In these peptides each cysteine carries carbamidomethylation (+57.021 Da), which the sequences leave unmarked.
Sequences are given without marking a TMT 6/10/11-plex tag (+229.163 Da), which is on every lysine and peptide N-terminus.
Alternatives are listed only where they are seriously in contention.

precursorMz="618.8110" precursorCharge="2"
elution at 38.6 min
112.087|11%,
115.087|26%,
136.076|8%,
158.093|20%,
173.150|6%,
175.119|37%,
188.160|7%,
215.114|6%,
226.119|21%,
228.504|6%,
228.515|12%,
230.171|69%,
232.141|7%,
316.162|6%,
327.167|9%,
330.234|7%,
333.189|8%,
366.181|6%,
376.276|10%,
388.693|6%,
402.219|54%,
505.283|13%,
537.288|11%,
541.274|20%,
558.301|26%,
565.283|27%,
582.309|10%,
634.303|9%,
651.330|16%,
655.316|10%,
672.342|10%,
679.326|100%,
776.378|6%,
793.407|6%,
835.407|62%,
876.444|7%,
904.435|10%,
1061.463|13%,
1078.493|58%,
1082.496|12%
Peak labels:
imm R-NH3 112.087
imm Y 136.076
y1-NH3 158.093
y1 175.119
y2-NH3 215.114
internal PQ 226.119
whole tag 230.171
y2 232.141
y3-NH3 316.162
internal PQT 327.167
y3 333.189
b2 402.219
a3 537.288
y5-NH3 541.274
y5 558.301
b3 565.283
a4 651.330
y6-NH3 655.316
y6 672.342
b4 679.326
b5 776.378
y7 835.407
a6 876.444
b6 904.435
Call: GDYNPQTGR
Estimated confidence: confident
Precursor mass error: -1.9 ppm | Matched intensity: 73% | Cleavages seen: 7 of 8 | Source protein: Protein SIS1 (SIS1, P25294) | Protein's organism: Saccharomyces cerevisiae | Precursor neutral mass: 1235.607 Da | Specificity: one end was not made by the enzyme

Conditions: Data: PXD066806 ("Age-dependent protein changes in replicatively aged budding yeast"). Origin (species): Saccharomyces cerevisiae. Recorded for this sample: strain: BY4743 (diploid); material: isolated nuclei. enzyme=trypsin. MS instrument: Q Exactive.